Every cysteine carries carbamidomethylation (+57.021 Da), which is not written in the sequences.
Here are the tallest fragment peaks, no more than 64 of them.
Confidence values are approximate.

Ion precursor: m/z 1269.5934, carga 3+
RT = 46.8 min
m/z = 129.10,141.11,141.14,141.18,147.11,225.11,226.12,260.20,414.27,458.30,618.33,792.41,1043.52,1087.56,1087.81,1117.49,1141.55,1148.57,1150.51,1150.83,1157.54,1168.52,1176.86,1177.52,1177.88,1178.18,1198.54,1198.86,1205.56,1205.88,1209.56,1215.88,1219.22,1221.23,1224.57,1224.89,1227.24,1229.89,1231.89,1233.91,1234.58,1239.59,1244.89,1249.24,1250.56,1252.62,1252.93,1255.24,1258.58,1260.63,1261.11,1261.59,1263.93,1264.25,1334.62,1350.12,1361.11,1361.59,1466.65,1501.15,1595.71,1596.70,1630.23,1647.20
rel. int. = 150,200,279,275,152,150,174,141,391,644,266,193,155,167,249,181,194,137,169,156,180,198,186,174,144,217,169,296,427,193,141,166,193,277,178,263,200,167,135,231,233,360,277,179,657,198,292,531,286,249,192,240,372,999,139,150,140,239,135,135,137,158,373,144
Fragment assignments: [(147.11, "y(1) +K"), (260.20, "y(2) +L"), (458.30, "y(4) +PT"), (618.33, "y(5) +C"), (1087.56, "y(9)"), (226.12, "b(2) +PQ"), (129.10, "y(1)-H2O"), (1263.93, "prec-NH3(3+)"), (1264.25, "prec-NH3(3+) M+1")]
Assignment: PQSPQQRPPLLQQCCNELHQEEPLCVCPTLK with a sodium ion in place of a proton (+21.982 Da); the site is not settled
Conf.: weak
Precursor neutral mass: 3805.758 Da

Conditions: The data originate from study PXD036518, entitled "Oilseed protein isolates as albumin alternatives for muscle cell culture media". The digesting enzyme was trypsin. Spectra from Orbitrap Exploris 480, fragmentation method HCD.